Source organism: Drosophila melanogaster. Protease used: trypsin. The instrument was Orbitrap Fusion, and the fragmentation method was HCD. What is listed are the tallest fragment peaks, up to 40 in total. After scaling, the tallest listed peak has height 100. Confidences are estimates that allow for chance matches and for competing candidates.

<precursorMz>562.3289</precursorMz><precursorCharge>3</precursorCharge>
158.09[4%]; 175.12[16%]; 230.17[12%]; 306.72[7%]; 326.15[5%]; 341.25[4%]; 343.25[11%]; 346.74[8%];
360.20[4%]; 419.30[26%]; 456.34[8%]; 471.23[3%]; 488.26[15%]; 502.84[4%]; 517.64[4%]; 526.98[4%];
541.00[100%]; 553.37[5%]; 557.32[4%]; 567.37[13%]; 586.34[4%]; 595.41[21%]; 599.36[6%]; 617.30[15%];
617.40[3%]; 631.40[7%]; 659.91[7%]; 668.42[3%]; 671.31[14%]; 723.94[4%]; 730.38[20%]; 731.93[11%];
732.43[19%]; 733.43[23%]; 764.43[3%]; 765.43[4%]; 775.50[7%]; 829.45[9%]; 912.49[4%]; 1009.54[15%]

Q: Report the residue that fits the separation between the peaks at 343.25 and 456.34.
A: It works out to 113.09, which fits leucine or isoleucine (L/I) (residue mass 113.08).

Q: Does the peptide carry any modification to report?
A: Yes, it is modified: a TMT 6/10/11-plex tag on the N-terminus and oxidation on M5.

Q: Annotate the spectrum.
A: 175.12 (y1); 360.20 (y3); 488.26 (y4); 617.30 (y5); 730.38 (y6); 829.45 (y7); 343.25 (b1); 456.34 (b2); 306.72 (b3++); 599.36 (b8++); 158.09 (y1-NH3); 471.23 (y4-NH3); 912.49 (y8-CH4SO); 1009.54 (y9-CH4SO); 595.41 (b3-NH3); 346.74 (b4-NH3++); 541.00 (precursor-CH4SO+++); 230.17 (tag ion)

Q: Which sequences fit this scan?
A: (tmt)-LIRPM(ox)VLEQGQR
Match confidence: confident, 99%